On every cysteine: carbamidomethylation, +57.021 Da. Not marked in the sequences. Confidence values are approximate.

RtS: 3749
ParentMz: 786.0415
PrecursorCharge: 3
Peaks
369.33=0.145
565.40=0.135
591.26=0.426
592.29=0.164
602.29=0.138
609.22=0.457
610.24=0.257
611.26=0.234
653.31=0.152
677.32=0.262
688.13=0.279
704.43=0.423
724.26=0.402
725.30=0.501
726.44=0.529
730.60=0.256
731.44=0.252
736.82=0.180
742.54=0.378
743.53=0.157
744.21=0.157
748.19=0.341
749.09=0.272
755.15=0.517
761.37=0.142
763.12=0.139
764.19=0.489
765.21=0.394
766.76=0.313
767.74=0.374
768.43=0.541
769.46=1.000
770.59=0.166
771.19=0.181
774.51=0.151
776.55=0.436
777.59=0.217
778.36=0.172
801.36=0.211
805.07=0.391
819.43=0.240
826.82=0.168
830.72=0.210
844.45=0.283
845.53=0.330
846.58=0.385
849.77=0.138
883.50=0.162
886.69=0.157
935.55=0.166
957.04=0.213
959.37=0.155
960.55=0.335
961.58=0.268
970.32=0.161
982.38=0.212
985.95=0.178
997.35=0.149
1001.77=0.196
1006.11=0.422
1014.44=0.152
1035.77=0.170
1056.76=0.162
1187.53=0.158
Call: YTVAELAAYCGDGPALLDETAR
Reliability: 90%
PTMs: only the fixed ones
Calculated mass: 2355.1053 Da
Precursor error: -1.1 ppm
Bond coverage: 7 of 21
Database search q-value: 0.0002
Protein: Uncharacterized protein (Tb10.6k15.0480, Q389Z3)
Position in protein: 87-108
Protein's organism: Trypanosoma brucei
Precursor neutral mass: 2355.103 Da
Order taken from the database: Y1-V3, A4-L6, C10-L16, D18-R22
Annotated peaks:
591.26,y(5)
704.43,y(6)
688.13,y(13)^2+
769.46,y(14)^2+
805.07,y(15)^2+
997.35,y(19)^2+
677.32,b(6)
748.19,b(7)
819.43,b(8)
982.38,b(9)
826.82,b(16)^2+
883.50,b(17)^2+
801.36,b(8)-H2O
592.29,y(5) iso1

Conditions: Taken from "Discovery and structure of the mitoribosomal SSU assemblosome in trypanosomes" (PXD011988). Sample from Trypanosoma brucei brucei TREU927. Experimental condition: strain: TREU927; material: affinity-purified mitoribosomal small subunit assembly intermediate. The proteins underwent trypsin digestion. Acquisition was done on LTQ Orbitrap Elite. Fragment masses are of low resolution, good to about 0.5 m/z.